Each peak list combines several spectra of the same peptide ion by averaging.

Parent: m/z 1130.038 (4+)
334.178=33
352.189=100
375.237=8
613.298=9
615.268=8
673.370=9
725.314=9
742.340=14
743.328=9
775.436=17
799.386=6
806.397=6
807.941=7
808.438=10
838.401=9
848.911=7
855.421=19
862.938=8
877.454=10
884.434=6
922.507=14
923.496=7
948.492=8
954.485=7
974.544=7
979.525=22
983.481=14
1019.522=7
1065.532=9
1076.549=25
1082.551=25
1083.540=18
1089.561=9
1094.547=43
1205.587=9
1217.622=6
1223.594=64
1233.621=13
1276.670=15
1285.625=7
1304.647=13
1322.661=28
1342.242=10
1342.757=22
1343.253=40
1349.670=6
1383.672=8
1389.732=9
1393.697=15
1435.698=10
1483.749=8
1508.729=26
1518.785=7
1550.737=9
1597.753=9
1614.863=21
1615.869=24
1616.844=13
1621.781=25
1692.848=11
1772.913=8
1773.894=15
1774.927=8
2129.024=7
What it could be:
1. ASYN[+0.9840]VEGAFQASN[+0.9840]KNIADAVNSVLTDTIADMSQDTSIHEFIK 0.30
2. ASYN[+0.9840]VEGAFQASNKN[+0.9840]IADAVNSVLTDTIADMSQDTSIHEFIK 0.25
3. ASYNVEGAFQASN[+0.9840]KN[+0.9840]IADAVNSVLTDTIADMSQDTSIHEFIK 0.20
4. ASYN[+0.9840]VEGAFQASNKNIADAVN[+0.9840]SVLTDTIADMSQDTSIHEFIK 0.05
5. none of these 0.20
Ions assigned, assuming the first: 673.370 y5, 848.911 b16++, 855.421 y23+++, 884.434 b17++, 974.544 y8, 1089.561 y9, 1217.622 y10, 1233.621 b24++, 1304.647 y11, 1383.672 b27-NH3++, 1435.698 y12, 1550.737 y13, 1621.781 y14

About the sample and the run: The sample was obtained from Escherichia coli. Fragmentation used: HCD.